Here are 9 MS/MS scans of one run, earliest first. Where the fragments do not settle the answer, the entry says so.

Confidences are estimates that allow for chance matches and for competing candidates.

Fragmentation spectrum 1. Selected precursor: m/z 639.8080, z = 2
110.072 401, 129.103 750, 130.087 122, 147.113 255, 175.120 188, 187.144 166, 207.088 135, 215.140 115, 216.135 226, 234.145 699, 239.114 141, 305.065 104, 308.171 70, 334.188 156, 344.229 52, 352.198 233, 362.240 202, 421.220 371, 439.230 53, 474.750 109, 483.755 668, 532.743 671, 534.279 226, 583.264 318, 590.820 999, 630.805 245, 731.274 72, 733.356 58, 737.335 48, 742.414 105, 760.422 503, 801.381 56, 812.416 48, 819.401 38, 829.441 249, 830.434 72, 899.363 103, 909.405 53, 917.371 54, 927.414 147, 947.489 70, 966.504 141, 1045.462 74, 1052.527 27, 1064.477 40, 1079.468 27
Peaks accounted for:
147.11,y1
234.15,y2
362.24,y3
760.42,y7
927.41,y8
1064.48,y9
532.74,y9++
583.26,y10++
215.14,b2
352.20,b3
731.27,b6
917.37,b8
1045.46,b9
129.10,y1-H2O
130.09,y1-NH3
216.14,y2-H2O
344.23,y3-H2O
742.41,y7-H2O
829.44,y8-H3PO4
909.41,y8-H2O
966.50,y9-H3PO4
483.76,y9-H3PO4++
534.28,y10-H3PO4++
334.19,b3-H2O
421.22,b4-H3PO4
819.40,b8-H3PO4
899.36,b8-H2O
947.49,b9-H3PO4
187.14,a2
590.82,prec-H3PO4++
630.81,prec-H2O++
239.11,TH internal
305.07,HS[Phospho] internal
110.07,imm. H
Hits:
1. ITHS[Phospho]PDSVKSK | very high, 99%
Source protein: Probable JmjC domain-containing histone demethylation protein 2C (Jmjd1c, Q69ZK6)

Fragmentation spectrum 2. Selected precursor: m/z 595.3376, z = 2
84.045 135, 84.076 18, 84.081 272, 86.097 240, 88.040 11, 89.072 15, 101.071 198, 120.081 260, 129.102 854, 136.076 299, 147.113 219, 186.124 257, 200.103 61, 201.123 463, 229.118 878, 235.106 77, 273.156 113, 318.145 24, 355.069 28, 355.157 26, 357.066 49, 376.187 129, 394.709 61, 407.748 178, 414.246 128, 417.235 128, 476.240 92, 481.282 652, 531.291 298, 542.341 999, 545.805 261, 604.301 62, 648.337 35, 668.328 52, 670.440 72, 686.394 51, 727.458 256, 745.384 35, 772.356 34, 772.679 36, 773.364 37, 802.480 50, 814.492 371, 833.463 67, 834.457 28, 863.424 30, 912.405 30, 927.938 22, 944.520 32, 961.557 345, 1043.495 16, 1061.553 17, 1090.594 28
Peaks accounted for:
147.11,y1
542.34,y5
670.44,y6
727.46,y7
814.49,y8
407.75,y8++
961.56,y9
481.28,y9++
1090.59,y10
545.81,y10++
229.12,b2
376.19,b3
648.34,b6
745.38,b7
129.10,y1-H2O
201.12,a2
186.12,GK internal
235.11,FS internal
273.16,SGK internal
84.05,imm. E-H2O
84.08,imm. K-NH3
120.08,imm. F
Hits:
1. VEFSGKPAARK | very high, 99%
Source protein: Non-POU domain-containing octamer-binding protein (Nono, Q99K48)
Cleavage: one end was not made by the enzyme

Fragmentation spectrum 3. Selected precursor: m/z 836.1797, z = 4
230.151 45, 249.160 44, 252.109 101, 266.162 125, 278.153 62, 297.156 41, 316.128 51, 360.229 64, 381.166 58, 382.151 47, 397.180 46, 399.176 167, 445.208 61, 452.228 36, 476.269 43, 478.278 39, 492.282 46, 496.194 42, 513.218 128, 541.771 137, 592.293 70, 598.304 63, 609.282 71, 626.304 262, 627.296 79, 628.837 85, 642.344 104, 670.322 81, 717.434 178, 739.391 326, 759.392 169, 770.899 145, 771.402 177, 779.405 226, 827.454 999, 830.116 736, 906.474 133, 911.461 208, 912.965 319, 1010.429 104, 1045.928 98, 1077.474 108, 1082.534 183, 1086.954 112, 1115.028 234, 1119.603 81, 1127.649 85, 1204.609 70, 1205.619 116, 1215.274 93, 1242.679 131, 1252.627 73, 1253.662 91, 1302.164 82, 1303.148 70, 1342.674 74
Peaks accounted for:
278.15,y2
492.28,y4
717.43,y6
1082.53,y9
541.77,y9++
592.29,y10++
912.97,y16++
1302.16,y23++
770.90,y27++++
399.18,b3
513.22,b4
626.30,b5
739.39,b6
1252.63,b11
759.39,b13++
381.17,b3-H2O
382.15,b3-NH3
496.19,b4-NH3
609.28,b5-NH3
478.28,HNLL internal
642.34,PELSSK internal
Hits:
1. FNHNLLPSETVHKPELSSKTPTS[Phospho]PKTLMK | high, 85%
Source protein: Tight junction protein 1 (Tjp1, P39447)

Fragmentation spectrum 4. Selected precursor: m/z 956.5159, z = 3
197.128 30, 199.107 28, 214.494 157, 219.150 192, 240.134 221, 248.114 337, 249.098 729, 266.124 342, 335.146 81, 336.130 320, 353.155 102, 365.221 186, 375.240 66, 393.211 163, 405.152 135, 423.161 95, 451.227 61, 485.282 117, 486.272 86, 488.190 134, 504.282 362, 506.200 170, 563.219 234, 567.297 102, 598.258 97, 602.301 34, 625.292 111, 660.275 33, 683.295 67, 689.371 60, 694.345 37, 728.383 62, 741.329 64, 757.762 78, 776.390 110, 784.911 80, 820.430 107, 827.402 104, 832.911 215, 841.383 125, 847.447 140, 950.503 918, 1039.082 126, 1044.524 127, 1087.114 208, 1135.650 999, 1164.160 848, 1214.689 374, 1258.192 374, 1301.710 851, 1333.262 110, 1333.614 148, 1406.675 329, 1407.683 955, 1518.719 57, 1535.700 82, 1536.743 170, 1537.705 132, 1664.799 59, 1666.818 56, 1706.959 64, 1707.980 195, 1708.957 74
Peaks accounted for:
1044.52,y9
784.91,y14++
820.43,y15++
1087.11,y20++
1135.65,y21++
1164.16,y22++
1214.69,y23++
1258.19,y24++
1301.71,y25++
266.12,b2
353.16,b3
598.26,b6
248.11,b2-H2O
249.10,b2-NH3
335.15,b3-H2O
336.13,b3-NH3
423.16,b4-NH3
1706.96,b17-H2O
950.50,prec-H2O+++
197.13,VP internal
Hits:
1. QHSSTGPPPLLLAPR[Methyl]ASVPSMQIQGQR | very low, 35%

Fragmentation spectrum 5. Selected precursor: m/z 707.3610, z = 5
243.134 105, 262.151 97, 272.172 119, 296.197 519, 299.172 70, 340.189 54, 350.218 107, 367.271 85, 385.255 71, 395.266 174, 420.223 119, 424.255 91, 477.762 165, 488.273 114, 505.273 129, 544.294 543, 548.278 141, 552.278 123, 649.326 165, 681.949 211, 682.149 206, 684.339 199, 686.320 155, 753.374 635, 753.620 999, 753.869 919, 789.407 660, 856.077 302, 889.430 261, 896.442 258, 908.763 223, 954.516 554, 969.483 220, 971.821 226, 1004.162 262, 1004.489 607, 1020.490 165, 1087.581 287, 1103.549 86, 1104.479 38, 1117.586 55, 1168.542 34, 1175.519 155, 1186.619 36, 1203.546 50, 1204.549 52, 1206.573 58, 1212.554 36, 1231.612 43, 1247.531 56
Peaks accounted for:
272.17,y2
385.26,y3
954.52,y8
477.76,y8++
969.48,y17++
1004.16,y26+++
424.26,b5
1004.49,b28+++
789.41,b15-H2O++
296.20,PVV internal
340.19,PEL internal
395.27,PVVV internal
Hits:
1. GAPVVVPELGKPRQS[Phospho]PLTYEDHGAPFTSHLPR | moderate, 65%
2. GAPVVVPELGKPRQSPLTY[Phospho]EDHGAPFTSHLPR | very low, 5%
Same sequence; the site is what is uncertain.

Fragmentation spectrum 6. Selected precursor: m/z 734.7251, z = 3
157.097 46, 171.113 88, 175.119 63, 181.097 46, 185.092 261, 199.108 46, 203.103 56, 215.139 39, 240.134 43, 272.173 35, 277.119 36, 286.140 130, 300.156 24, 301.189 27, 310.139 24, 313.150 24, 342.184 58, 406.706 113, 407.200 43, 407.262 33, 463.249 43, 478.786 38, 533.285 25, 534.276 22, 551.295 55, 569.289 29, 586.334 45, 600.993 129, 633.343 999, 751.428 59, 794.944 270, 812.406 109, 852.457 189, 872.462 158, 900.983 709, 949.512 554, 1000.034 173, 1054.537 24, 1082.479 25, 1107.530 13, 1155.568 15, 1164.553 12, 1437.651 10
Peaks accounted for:
175.12,y1
272.17,y2
478.79,y9++
751.43,y14++
794.94,y15++
852.46,y16++
900.98,y17++
949.51,y18++
633.34,y18+++
1000.03,y19++
203.10,b2
185.09,b2-H2O
286.14,b3-H2O
157.10,GV internal
171.11,GL internal
181.10,TP-H2O internal
199.11,TP internal
277.12,FE internal
300.16,TTP internal
310.14,PPD internal
569.29,PDSGVL internal
Hits:
1. TTTPPDSGVLFEGLGISTRPR picked at isotope +1 | high, 90%
Source protein: E3 ubiquitin-protein ligase Topors (Topors, Q80Z37)

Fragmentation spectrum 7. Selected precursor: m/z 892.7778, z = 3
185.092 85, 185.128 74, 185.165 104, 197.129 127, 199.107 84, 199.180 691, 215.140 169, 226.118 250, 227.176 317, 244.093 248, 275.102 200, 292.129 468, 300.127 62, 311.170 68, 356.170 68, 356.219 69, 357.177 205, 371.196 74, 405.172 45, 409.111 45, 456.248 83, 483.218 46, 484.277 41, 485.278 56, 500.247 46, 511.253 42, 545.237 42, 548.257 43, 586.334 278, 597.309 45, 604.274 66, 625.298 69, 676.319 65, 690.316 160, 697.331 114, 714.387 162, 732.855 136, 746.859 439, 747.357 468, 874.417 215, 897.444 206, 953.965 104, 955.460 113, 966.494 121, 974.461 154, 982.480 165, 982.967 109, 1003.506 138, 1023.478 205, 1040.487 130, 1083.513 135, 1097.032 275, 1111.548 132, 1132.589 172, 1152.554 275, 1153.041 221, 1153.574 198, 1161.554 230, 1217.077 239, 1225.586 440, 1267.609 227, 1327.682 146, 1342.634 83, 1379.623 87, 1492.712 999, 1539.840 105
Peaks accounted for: none
Hits: unidentified

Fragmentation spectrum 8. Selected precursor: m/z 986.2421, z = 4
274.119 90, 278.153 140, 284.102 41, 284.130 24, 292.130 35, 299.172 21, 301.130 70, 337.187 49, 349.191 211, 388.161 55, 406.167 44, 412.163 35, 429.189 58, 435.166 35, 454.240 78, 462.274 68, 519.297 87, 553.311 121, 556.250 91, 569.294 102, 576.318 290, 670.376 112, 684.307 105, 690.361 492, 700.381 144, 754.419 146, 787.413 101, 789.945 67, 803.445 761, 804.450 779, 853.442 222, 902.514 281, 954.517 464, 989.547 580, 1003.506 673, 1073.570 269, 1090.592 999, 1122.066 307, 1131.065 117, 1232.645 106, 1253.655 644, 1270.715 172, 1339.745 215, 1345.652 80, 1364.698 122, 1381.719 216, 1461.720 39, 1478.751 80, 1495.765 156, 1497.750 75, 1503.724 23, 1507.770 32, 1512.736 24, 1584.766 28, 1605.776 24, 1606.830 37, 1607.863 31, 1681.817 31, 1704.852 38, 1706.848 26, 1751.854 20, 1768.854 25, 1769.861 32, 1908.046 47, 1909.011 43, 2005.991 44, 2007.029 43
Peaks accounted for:
278.15,y2
349.19,y3
462.27,y4
519.30,y5
576.32,y6
690.36,y7
803.45,y8
902.51,y9
989.55,y10
1090.59,y11
1253.66,y12
1381.72,y13
1495.77,y14
1768.85,y16
454.24,b4
553.31,b5
700.38,b6
787.41,b7
1270.72,b11
2005.99,b18
1003.51,b18++
1131.07,b21++
1073.57,y11-NH3
1364.70,y13-NH3
1751.85,y16-NH3
1339.75,b12-H3PO4
670.38,b12-H3PO4++
754.42,b14-H3PO4++
954.52,b18-H3PO4++
1122.07,b21-H2O++
274.12,SW internal
292.13,QY internal
299.17,GGLA internal
301.13,WN internal
388.16,SWN internal
429.19,WNQ internal
435.17,S[Phospho]PAV internal
556.25,PASWN internal
569.29,PAVSVD internal
684.31,PASWNQ internal
804.45,y8 13C
1769.86,y16 13C
Hits:
1. RAPEVFSKELLS[Phospho]PAVSVDPASWNQYTSVLNGGLAMK | high, 95%
Source protein: Sal-like protein 4 (Sall4, Q8BX22)

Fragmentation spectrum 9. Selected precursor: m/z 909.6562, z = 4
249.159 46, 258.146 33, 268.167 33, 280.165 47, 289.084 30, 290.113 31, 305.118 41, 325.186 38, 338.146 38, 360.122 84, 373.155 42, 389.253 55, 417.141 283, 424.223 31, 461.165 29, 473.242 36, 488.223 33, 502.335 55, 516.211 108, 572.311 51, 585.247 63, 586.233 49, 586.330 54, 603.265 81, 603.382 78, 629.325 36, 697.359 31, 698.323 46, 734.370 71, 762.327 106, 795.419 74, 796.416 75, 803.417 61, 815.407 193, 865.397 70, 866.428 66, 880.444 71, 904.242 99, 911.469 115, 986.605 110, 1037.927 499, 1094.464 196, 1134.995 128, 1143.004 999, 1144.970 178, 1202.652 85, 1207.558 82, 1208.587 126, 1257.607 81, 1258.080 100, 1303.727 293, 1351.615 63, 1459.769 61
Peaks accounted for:
734.37,y5
1037.93,y17++
1094.46,y18++
1143.00,y19++
762.33,y19+++
488.22,b4
603.27,b5
815.41,b7
1351.62,b12
585.25,b5-H2O
698.32,b6-H2O
258.15,LGS internal
586.23,YM[Oxidation]FQ internal
Hits:
1. WGPFDLVYGSTQPLGSSCD[Dehydrated]RCPGWYM[Oxidation]FQFHR | very low, 10%
2. WGPFDLVYGSTQPLGS[Dehydrated]SCDRCPGWYM[Oxidation]FQFHR | very low, 10%
3. WGPFDLVYGSTQPLGSS[Dehydrated]CDRCPGWYM[Oxidation]FQFHR | very low, 10%
Same sequence; the site is what is uncertain.

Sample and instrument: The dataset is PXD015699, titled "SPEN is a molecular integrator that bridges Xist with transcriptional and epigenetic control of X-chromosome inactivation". Derived from Mus musculus. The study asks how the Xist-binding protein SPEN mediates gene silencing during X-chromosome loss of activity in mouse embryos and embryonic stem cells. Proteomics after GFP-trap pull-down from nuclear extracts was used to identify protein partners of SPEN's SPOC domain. Digestion of the proteins employed trypsin. For these measurements the instrument was Q Exactive HF-X and fragmentation was done by HCD.